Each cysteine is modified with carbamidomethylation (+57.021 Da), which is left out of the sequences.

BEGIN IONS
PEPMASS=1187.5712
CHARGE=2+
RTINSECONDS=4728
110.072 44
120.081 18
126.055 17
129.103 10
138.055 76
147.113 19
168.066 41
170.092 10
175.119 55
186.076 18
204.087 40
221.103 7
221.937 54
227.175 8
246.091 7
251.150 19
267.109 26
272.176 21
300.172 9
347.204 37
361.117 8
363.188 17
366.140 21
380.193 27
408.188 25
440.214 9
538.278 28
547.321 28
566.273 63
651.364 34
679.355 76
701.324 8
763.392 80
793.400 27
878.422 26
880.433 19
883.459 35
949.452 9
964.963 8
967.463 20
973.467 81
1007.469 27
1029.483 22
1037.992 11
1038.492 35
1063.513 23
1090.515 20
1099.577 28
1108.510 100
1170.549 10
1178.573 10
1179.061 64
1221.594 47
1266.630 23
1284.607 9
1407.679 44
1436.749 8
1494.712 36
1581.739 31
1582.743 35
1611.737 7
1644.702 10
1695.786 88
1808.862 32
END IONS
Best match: WLEHLNSSWITEDSESIATR, probability 0.99
Backbone bonds with an ion: 15 of 19
Stretches of unproven order: W1-L2, S14-E15, S16-I17, A18-T19
Annotated peaks: [(110.072, "immonium H"), (175.119, "y1"), (251.150, "internal HL"), (267.109, "internal EH"), (272.176, "a2"), (300.172, "b2"), (347.204, "y3"), (380.193, "internal LEH"), (538.278, "a4"), (547.321, "y5"), (566.273, "b4"), (651.364, "a5"), (679.355, "b5"), (763.392, "y7"), (793.400, "b6"), (878.422, "y8"), (880.433, "b7"), (949.452, "b8-H2O"), (964.963, "y17-NH3²⁺"), (967.463, "b8"), (973.467, "y17²⁺"), (1007.469, "y9"), (1029.483, "y18-NH3²⁺"), (1037.992, "y18²⁺"), (1108.510, "y10"), (1178.573, "precursor-H2O²⁺"), (1179.061, "precursor-NH3²⁺"), (1221.594, "y11"), (1266.630, "b10"), (1407.679, "y12"), (1494.712, "y13"), (1581.739, "y14"), (1582.743, "y14 M+1"), (1611.737, "b13"), (1695.786, "y15"), (1808.862, "y16")]

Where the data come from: Sample species: Homo sapiens. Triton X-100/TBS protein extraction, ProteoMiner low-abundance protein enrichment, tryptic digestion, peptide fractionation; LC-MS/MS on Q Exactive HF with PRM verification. Experimental condition: material: kidney tissue; method: LC-MS/MS, Q Exactive HF. The protease here was trypsin. Fragmented by HCD.